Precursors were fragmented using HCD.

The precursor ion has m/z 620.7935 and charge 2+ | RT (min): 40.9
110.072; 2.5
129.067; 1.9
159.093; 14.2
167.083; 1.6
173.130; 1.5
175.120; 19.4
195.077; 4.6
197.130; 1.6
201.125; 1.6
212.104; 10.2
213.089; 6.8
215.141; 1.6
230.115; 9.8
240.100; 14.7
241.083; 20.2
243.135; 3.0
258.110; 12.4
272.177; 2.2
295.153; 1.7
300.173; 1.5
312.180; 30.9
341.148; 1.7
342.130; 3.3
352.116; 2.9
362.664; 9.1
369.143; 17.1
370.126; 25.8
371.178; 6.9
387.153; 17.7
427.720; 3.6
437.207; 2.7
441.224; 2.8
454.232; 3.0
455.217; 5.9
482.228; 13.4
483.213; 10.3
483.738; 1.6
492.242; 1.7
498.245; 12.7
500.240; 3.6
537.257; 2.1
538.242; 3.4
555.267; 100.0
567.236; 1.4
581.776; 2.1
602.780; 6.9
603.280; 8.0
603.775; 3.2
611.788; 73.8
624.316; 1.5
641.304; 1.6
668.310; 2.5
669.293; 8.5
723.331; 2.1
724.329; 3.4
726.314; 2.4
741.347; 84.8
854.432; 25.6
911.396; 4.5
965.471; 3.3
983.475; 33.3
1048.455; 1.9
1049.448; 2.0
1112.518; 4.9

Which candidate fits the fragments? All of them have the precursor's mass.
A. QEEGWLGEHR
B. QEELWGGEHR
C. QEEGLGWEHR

B: QEELWGGEHR. Matched fragment ions of the b and y series: 11 for A, 15 for B and 10 for C.

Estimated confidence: 0.99
Peak annotations: imm H = 110.072, imm W = 159.093, y1 = 175.120, int. EL-CO = 215.141, a2 = 230.115, b2-H2O = 240.100, b2-NH3 = 241.083, int. EL = 243.135, b2 = 258.110, int. LW-CO = 272.177, y2-NH3 = 295.153, int. LW = 300.173, y2 = 312.180, y6-NH3^2 = 362.664, b3-H2O = 369.143, b3-NH3 = 370.126, y6^2 = 371.178, b3 = 387.153, y7^2 = 427.720, y3 = 441.224, b4-H2O = 482.228, b4-NH3 = 483.213, y8^2 = 492.242, y4 = 498.245, b4 = 500.240, y5-H2O = 537.257, y5-NH3 = 538.242, y5 = 555.267, precursor-H2O^2 = 611.788, b5-H2O = 668.310, b5-NH3 = 669.293, y6-H2O = 723.331, b6-NH3 = 726.314, y6 = 741.347, y7 = 854.432, b8-H2O = 911.396, y8-H2O = 965.471, y8 = 983.475, b9-H2O = 1048.455, b9-NH3 = 1049.448, y9 = 1112.518